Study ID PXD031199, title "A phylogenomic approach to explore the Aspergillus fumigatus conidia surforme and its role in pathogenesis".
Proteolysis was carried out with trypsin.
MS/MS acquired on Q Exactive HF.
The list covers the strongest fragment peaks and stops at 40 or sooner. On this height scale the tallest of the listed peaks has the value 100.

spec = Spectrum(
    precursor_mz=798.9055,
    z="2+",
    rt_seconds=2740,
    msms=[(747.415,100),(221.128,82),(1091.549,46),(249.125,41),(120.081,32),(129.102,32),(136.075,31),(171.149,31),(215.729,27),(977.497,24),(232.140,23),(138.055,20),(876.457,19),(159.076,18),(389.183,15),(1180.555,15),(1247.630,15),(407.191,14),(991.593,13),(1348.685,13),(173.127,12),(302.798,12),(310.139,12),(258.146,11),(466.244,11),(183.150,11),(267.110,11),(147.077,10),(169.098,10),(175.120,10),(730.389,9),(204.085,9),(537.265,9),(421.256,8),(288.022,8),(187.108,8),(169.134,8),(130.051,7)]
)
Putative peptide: TFTGVNTEPIARYQ
How sure: 0.99
Matched intensity: 66%
Neutral mass: 1595.796 Da
Termini: one end was not made by the enzyme
Ion assignments: imm F (120.081) | y1-NH3 (130.051) | imm Y (136.075) | y1 (147.077) | internal TG (159.076) | a2 (221.128) | b2 (249.125) | internal TGV (258.146) | y2 (310.139) | b4-H2O (389.183) | b4 (407.191) | y3 (466.244) | y9-H2O++ (537.265) | y6-NH3 (730.389) | y6 (747.415) | y7 (876.457) | y8 (977.497) | y9 (1091.549) | y11 (1247.630) | y12 (1348.685)